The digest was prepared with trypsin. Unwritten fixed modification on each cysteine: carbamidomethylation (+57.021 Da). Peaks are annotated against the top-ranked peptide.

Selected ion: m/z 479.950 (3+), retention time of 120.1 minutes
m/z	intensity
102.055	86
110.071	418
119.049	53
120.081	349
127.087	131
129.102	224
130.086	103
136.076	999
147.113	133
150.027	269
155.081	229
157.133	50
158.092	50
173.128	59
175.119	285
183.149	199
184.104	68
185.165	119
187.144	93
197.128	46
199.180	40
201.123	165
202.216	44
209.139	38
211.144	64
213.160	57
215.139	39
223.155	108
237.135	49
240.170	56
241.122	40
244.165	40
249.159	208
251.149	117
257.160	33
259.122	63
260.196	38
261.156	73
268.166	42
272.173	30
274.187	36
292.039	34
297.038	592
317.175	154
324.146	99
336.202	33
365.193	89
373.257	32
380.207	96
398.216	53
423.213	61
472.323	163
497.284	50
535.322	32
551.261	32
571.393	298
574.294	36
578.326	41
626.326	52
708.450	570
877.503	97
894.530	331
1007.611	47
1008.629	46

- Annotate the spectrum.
    136.076 imm(Y)
  708.450 y6
  110.071 imm(H)
  894.530 y7
  571.393 y5
  175.119 y1
  155.081 GP internal
  249.159 a2
  183.149 PI-28 internal
  472.323 y4
  127.087 GP-28 internal
  324.146 WH internal
  877.503 y7-17
  211.144 PI internal
  423.213 WHV internal
  158.092 y1-17
  237.135 HV internal
  1007.611 y8
  268.166 GPI internal
  209.139 HV-28 internal
  274.187 y2
  257.160 y2-17
  336.202 HVV internal
  373.257 y3

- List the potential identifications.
  1. IYGPIWHVVVVR (confidence 99%)

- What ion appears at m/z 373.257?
  The peak at m/z 373.257 is the ion y3, which here means the last 3 residues (VVR), charge 1+.

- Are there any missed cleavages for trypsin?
  None.

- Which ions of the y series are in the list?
  y1, y2, y3, y4, y5, y6, y7 and y8.